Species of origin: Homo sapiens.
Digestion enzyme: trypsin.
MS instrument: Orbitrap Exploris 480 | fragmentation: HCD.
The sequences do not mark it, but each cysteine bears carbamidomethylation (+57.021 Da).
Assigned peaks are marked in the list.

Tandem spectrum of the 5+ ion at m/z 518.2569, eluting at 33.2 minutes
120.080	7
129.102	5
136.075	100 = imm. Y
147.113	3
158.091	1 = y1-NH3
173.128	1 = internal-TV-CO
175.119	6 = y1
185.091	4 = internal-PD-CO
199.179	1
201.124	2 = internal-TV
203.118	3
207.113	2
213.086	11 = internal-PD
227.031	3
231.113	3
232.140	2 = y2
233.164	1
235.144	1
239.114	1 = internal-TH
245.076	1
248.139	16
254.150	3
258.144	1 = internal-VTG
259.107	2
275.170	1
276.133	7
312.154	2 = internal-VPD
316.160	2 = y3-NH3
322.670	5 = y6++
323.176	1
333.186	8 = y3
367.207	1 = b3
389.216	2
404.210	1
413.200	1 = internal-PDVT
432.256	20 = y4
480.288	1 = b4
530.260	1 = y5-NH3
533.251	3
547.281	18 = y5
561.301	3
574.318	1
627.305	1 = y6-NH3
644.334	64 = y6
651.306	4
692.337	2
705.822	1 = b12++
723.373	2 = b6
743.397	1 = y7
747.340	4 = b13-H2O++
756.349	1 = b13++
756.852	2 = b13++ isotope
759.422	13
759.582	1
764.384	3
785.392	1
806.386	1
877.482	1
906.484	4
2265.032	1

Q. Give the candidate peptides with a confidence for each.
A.
* KTHIQDNHDGTYTVAYVPDVTGR, confident, 99%